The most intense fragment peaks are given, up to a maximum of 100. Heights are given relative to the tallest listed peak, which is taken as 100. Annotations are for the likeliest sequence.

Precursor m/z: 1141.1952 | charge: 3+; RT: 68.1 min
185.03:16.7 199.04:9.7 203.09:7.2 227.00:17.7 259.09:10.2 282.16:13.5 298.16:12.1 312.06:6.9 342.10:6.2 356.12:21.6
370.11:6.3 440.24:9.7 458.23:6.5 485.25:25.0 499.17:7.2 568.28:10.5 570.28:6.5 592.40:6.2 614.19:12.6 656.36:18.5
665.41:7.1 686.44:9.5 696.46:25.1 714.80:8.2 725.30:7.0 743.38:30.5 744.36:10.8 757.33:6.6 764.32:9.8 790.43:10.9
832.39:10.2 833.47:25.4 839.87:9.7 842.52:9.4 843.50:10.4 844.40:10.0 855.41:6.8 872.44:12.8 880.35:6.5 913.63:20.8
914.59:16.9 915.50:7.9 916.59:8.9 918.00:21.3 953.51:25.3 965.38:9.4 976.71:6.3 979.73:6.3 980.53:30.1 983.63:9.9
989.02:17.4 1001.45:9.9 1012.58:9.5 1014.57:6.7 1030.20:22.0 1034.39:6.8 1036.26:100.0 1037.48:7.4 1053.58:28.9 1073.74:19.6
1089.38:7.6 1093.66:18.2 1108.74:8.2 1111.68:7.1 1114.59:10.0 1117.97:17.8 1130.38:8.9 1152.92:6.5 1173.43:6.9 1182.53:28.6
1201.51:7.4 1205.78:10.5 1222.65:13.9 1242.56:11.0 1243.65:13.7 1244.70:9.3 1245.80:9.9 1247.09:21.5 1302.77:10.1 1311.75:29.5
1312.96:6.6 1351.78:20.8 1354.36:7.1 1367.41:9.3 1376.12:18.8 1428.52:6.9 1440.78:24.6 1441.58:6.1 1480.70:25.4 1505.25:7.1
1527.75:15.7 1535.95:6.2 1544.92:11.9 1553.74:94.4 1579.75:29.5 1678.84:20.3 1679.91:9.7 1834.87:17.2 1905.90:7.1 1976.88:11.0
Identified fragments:
| m/z | ion |
|---|---|
| 1036.26 | b19(2+) or y27(3+) |
| 1553.74 | y27(2+) |
| 980.53 | y8 |
| 1579.75 | y13 |
| 1311.75 | y23(2+) |
| 1053.58 | y19(2+) |
| 1182.53 | y21(2+) |
| 833.47 | y7 |
| 1480.70 | y12 |
| 953.51 | y17(2+) |
| 696.46 | y6 |
| 1440.78 | y25(2+) |
| 1247.09 | y22(2+) |
| 918.00 | y16(2+) or y24(3+) |
| 1351.78 | y11 |
| 1678.84 | y14 |
| 1376.12 | y24(2+) |
| 1093.66 | y9 |
| 1117.97 | y20(2+) |
| 989.02 | y18(2+) |
| 1834.87 | y16 |
| 1222.65 | y10 |
| 282.16 | y2 |
| 872.44 | b16(2+) |
| 298.16 | b3-H2O |
| 1544.92 | y27-H2O(2+) |
| 790.43 | y13(2+) |
| 568.28 | y5 |
| 1302.77 | y23-H2O(2+) |
| 440.24 | y4 |
| 839.87 | y14(2+) |
| 1679.91 | y14 iso1 |
| 203.09 | b2 |
| 1905.90 | y17 |
| 1505.25 | y26(2+) |
Best candidate: TTIPEEEEEEEEAAGVVVEEELFHQQGTPR(+10)
Confidence in the match: 0.99
Mods: a heavy SILAC label on R30 | Theoretical neutral mass: 3420.5720 Da | Mass error: -2.4 ppm | Explained intensity: 54% | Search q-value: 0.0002 | Stretches of unproven order: G15-V16, G27-T28, P29-R30

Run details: Sample species: Homo sapiens. The sample: strain: HEK293 Flp-In T-REx; material: whole cell lysate; medium: SILAC DMEM high glucose with 10% dialyzed FBS; time: 72 h after siRNA transfection; silac mix: TRABD siRNA versus non-targeting siRNA. The digest was prepared with trypsin. Mass spectrometer: Orbitrap Ascend. Fragmentation method: HCD. Fragment m/z values are accurate only to about 0.5.